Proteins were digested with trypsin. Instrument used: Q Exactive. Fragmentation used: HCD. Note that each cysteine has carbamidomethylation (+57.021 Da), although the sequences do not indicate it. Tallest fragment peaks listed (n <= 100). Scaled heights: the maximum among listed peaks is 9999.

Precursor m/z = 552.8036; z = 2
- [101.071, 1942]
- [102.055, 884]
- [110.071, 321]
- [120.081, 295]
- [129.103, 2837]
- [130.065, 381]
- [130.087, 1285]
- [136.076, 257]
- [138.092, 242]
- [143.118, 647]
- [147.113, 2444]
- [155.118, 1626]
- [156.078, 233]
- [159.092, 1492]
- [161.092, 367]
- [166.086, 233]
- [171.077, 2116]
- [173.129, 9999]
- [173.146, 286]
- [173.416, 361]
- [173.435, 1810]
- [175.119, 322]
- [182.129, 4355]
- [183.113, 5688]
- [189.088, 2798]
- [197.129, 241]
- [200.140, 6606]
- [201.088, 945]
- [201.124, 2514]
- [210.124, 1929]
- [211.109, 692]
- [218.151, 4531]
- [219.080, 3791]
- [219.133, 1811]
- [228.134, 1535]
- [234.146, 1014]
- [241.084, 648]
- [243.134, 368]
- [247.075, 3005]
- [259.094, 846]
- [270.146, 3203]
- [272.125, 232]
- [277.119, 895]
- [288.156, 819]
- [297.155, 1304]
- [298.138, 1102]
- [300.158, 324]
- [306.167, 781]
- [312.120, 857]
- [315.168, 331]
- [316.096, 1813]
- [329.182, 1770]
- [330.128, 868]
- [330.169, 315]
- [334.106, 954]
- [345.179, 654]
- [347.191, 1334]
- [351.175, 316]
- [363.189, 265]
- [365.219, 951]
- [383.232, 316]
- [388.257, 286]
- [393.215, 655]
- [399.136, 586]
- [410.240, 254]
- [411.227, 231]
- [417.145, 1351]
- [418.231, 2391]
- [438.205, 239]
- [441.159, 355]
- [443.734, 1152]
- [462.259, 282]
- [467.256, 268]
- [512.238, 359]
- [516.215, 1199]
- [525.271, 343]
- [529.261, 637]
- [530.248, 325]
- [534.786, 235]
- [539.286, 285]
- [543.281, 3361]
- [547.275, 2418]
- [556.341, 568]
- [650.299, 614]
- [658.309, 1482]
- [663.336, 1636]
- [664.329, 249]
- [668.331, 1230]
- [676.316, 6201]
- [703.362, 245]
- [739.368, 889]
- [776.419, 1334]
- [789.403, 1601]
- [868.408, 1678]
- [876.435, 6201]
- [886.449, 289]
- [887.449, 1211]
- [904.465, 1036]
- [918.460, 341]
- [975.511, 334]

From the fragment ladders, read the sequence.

The uncharged mass of the precursor at m/z 552.8036 (2+) is 1103.593 Da.

Start at 19.018 (water plus a proton) and follow the y series from the C-terminus:
y1 147.113: +128.095 = K
y2 234.146: +87.033 = S
y3 363.189: +129.043 = E
y4 462.259: +99.070 = V
y6 663.336: +201.077 = possibly N + S
y7 776.419: +113.083 = L/I
MH+ exceeds the last y ion by 328.18, corresponding to a gap, not read here

In the b series, reading runs from the N-terminus and begins at a proton (1.007):
b2 201.124: +200.117 = possibly L/I + S, or T + V
b3 329.182: +128.058 = Q

Together the steps give [gap 200.117]QL[gap 201.077]VESK, with each open stretch written as its mass. Leu and Ile weigh the same, so both are written L.

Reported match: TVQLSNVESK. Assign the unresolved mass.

TV accounts for the 200.117 gap (calc. 200.116).
SN accounts for the 201.077 gap (calc. 201.075).
Peptide mass: 1103.582 Da (calculated).

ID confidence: probable, 90%
Peak labels: 101.071 is imm Q; 102.055 is imm E; 129.103 is y1-H2O; 130.087 is y1-NH3; 147.113 is y1; 173.129 is a2; 183.113 is b2-H2O; 201.124 is b2; 234.146 is y2; 297.155 is internal LSN-H2O; 315.168 is internal LSN; 329.182 is b3; 345.179 is y3-H2O; 363.189 is y3; 443.734 is y8-H2O++; 462.259 is y4; 663.336 is y6; 776.419 is y7; 887.449 is y8-NH3